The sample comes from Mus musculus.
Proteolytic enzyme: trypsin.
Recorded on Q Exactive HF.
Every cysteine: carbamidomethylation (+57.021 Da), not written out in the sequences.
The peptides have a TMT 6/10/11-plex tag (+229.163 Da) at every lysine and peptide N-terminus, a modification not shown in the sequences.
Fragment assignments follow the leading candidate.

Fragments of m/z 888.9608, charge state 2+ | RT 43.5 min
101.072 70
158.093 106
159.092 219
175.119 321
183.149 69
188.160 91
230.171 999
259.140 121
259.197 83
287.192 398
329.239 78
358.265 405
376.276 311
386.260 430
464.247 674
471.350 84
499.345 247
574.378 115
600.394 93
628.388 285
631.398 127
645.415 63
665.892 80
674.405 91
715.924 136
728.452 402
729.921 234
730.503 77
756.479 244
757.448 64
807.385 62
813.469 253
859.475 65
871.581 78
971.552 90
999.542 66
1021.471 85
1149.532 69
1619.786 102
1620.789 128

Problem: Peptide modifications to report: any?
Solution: None to report.

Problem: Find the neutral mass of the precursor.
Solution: Mass (neutral) 1775.907 Da, computed as (m/z − 1.00728) × 2.

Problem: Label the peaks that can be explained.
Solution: {"immonium Q": 101.072, "y1-NH3": 158.093, "immonium W": 159.092, "y1": 175.119, "whole tag": 230.171, "y2-NH3": 259.140, "a1": 259.197, "b1": 287.192, "a2": 358.265, "b2": 386.260, "y4": 464.247, "a3": 471.350, "b3": 499.345, "a4": 600.394, "b4": 628.388, "b6": 813.469, "a7": 971.552, "b7": 999.542, "y9": 1021.471, "y10": 1149.532}

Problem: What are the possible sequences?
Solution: GVLEQGWQADSTTR
P(correct): 99%

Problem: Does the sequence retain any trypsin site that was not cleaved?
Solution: No missed cleavages.

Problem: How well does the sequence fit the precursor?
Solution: Calculation gives m/z 888.9575, hence an error of +3.7 ppm.

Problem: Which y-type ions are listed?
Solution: y1, y4, y9 and y10.

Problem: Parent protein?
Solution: COP9 signalosome complex subunit 8 (Cops8, Q8VBV7), residues 147 to 160.